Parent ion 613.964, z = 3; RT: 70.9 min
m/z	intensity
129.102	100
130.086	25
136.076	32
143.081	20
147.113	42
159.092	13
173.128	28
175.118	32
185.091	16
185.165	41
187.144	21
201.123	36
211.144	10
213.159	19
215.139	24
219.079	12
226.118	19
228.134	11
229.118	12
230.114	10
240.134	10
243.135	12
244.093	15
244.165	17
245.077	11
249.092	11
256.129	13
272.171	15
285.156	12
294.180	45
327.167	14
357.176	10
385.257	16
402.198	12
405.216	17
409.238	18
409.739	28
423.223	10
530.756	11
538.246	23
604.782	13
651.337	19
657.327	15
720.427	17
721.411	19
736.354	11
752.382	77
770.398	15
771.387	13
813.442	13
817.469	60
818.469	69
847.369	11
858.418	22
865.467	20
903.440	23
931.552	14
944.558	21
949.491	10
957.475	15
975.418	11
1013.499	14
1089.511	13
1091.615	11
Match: MDKNKDDQITLDEFK - 99%
Mods: none; Calculated monoisotopic mass: 1838.8720 Da; Bond coverage: 8 of 14; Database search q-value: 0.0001; Order not fixed by the main ion series: M1-D7
Identified fragments: 129.10 = y1-H2O | 752.38 = y6 | 294.18 = y2 | 147.11 = y1 | 130.09 = y1-NH3 | 538.25 = y4 | 865.47 = y7 | 651.34 = y5 | 405.22 = y3-H2O | 219.08 = a2 | 847.37 = b7 | 975.42 = b8 | 357.18 = int(DQI) | 423.22 = y3

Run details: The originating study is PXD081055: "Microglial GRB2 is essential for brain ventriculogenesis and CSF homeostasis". Biological source: Mus musculus. Conditions of this sample: material: whole brain; genotype: microglia-specific Grb2 knockout (Cx3cr1-Cre Grb2 fl/fl); health: hydrocephalus. Proteins were proteolysed with trypsin. Run on Q Exactive Plus, fragmented with HCD.